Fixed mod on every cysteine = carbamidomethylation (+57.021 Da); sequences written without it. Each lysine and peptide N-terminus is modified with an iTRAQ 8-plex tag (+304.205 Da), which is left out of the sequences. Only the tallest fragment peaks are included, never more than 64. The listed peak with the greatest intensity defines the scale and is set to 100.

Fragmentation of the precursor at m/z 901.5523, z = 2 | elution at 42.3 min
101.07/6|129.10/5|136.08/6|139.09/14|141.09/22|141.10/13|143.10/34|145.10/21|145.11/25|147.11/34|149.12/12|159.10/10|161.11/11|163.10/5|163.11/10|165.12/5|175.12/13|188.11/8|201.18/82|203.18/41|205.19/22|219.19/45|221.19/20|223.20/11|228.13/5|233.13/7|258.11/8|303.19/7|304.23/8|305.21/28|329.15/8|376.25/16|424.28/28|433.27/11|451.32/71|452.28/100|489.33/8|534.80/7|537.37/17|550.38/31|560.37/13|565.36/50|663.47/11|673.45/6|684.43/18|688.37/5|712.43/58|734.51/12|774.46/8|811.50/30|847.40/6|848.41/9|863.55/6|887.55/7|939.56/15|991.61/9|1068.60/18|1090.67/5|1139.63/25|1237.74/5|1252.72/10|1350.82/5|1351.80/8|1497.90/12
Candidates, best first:
- FLFVQEAIVK [99%]
Calculated mass: 1801.0963 Da
Precursor error: -3.5 ppm
Source protein: Ribulose bisphosphate carboxylase large chain (cbbL, B0JVL8)
Taxon: Microcystis aeruginosa
Matched peaks: imm. Q at 101.07 | int. VQ at 228.13 | int. QE at 258.11 | int. QEA at 329.15 | a1 at 424.28 | y1 at 451.32 | b1 at 452.28 | a2 at 537.37 | y2 at 550.38 | b2 at 565.36 | y3 at 663.47 | a3 at 684.43 | b3 at 712.43 | y4 at 734.51 | b4 at 811.50 | y5 at 863.55 | b5 at 939.56 | y6 at 991.61 | b6 at 1068.60 | y7 at 1090.67 | b7 at 1139.63 | y8 at 1237.74 | b8 at 1252.72 | y9 at 1350.82

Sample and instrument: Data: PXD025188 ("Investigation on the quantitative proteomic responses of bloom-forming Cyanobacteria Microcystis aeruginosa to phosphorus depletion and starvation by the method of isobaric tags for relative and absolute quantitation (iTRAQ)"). The sample was prepared from Microcystis aeruginosa. The sample: strain: FACHB-905; material: cells; medium: BG-11 with varied phosphorus; time: 7 days; mixed conditions: phosphorus 5.4 mg/L (2 replicates), 0.054 mg/L (3 replicates), 0 mg/L (3 replicates); fraction: SCX fraction 5. Peptides were produced with trypsin as the protease. Data were collected with HCD fragmentation on Q Exactive HF.